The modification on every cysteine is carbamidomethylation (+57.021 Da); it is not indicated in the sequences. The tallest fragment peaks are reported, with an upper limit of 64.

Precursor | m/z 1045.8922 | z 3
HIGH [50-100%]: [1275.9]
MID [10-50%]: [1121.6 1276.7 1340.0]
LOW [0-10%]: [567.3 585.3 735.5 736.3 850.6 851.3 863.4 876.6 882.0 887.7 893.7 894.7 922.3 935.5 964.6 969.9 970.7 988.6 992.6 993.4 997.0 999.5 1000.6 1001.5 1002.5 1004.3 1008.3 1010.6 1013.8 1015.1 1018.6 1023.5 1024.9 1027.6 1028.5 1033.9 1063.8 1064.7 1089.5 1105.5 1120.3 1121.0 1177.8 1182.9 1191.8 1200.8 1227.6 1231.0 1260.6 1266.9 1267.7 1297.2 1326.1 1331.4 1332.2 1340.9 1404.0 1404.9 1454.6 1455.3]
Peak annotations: 863.4 is y8, 1064.7 is y20++, 1121.6 is y21++, 1177.8 is y22++, 1275.9 is y24++, 1340.0 is y25++, 1404.9 is y26++, 1455.3 is y27++, 585.3 is b5, 1331.4 is y25-H2O++, 567.3 is b5-H2O, 876.6 is b8-H2O
Peptide call: ILTEQPVINTN[+0.9840]TVSIDYLGSLPEGTFGKK, probability 0.40; ILTEQPVINTNTVSIDYLGSLPEGTFGKK picked at isotope +1, probability 0.25; ILTEQPVIN[+0.9840]TNTVSIDYLGSLPEGTFGKK, probability 0.10; something else, probability 0.25
Precursor neutral mass: 3134.655 Da

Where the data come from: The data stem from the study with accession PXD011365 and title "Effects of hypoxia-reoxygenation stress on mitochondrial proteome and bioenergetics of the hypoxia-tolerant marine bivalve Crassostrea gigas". Species: Magallana gigas. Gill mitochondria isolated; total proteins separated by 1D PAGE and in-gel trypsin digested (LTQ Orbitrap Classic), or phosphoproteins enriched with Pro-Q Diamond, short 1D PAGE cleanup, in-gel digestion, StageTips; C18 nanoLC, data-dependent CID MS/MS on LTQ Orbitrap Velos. Protease for the digest: trypsin. Expect fragment mass errors of up to 0.5 m/z.